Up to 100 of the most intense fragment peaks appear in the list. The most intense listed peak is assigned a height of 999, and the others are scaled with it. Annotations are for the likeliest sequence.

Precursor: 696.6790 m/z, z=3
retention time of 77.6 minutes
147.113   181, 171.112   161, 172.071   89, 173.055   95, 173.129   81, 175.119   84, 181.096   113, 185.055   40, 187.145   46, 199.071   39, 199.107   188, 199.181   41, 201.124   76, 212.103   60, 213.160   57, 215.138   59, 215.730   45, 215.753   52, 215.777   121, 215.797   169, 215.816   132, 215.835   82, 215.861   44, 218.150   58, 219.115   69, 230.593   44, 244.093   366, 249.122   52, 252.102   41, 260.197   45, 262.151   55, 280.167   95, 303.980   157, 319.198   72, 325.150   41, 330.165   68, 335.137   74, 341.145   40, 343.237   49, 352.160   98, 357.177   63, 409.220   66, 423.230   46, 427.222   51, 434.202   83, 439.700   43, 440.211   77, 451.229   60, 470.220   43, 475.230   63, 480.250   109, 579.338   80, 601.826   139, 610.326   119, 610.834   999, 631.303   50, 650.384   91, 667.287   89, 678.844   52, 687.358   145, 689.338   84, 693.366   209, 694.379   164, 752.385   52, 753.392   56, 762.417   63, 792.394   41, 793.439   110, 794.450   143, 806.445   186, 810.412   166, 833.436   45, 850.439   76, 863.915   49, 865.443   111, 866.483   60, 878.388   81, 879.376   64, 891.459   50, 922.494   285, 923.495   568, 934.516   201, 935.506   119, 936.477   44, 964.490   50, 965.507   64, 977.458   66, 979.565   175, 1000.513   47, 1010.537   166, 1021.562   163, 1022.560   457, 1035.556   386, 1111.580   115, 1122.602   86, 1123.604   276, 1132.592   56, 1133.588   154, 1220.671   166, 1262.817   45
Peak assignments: 147.113 is y1; 650.384 is y5; 810.412 is y6; 923.495 is y7; 1010.537 is y8; 1111.580 is y9; 667.287 is b6; 878.388 is b8; 439.700 is b8++; 977.458 is b9; 752.385 is y13-NH3++; 631.303 is b12-NH3++
Candidates:
1. EM(+15.99)GPHVPNVTSLC(+57.02)LQYVK 0.90
Modified residues: oxidation on M2 and carbamidomethylation on C13
Molecular formula: C91H146N24O28S2
Cleavages seen: 8 of 17
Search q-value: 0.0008
Species: Bos taurus
Observed mass: 2087.015 Da
Order not shown by the fragments: E1-V6, P7-N8, L14-V17
Apparently also in the isolation window: GNPTVEVDLFTAK, 2+, precursor 695.86. Ions: 172.071 is b2; 218.150 is y2; 319.198 is y3; 694.379 is y6; 922.494 is y8; 1021.562 is y9; 1122.602 is y10

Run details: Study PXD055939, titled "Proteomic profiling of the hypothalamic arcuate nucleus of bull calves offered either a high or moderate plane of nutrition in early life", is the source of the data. This one is from Bos taurus. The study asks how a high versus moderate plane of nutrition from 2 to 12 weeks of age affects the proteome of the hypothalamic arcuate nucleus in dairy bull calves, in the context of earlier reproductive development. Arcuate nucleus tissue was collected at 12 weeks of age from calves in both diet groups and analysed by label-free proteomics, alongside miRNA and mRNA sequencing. Experimental condition: material: hypothalamic arcuate nucleus. Protease: trypsin. Instrument: Q Exactive HF (fragmentation by HCD).